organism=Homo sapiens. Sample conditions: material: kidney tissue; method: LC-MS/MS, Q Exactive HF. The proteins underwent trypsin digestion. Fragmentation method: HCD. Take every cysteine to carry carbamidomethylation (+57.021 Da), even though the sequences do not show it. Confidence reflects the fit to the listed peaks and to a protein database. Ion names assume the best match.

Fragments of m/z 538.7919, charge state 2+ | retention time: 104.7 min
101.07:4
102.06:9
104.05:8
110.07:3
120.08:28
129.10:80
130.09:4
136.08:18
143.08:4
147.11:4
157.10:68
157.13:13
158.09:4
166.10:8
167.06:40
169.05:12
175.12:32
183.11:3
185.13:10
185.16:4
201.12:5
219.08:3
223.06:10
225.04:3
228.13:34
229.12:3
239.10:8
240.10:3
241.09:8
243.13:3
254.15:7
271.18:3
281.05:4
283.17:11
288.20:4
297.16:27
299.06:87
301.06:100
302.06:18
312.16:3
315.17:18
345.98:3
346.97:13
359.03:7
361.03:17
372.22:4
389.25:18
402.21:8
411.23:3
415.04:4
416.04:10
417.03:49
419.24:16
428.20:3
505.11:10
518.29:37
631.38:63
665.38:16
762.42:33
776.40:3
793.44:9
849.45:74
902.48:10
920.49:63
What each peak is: y1 +R 175.12; y2 +L 288.20; y3 +T 389.25; y4 +E 518.29; y5 +L 631.38; y6 +M 762.42; y7 +S 849.45; y8 +A 920.49; b1 +[Carbamyl]-L 157.10; b2 +A 228.13; b3 +S 315.17; y1-NH3 158.09; y2-NH3 271.18; y3-NH3 372.22; b3-H2O 297.16; b4-H2O 428.20; a1 129.10; SM internal 219.08; LE internal 243.13; Imm-E 102.06; Imm-M 104.05
Candidate sequences:
1) [Carbamyl]-LASMLETLR (0.99)
Modified residues: carbamylation on the N-terminus | Chemical formula: C45H81N13O15S | Monoisotopic mass: 1075.5696 Da | Error: -0.3 ppm | Matched intensity: 49% | Protein: Caveolae-associated protein 3 (CAVIN3, Q969G5) | Protein positions: 32-40 | Species: Homo sapiens | Order taken from the database: none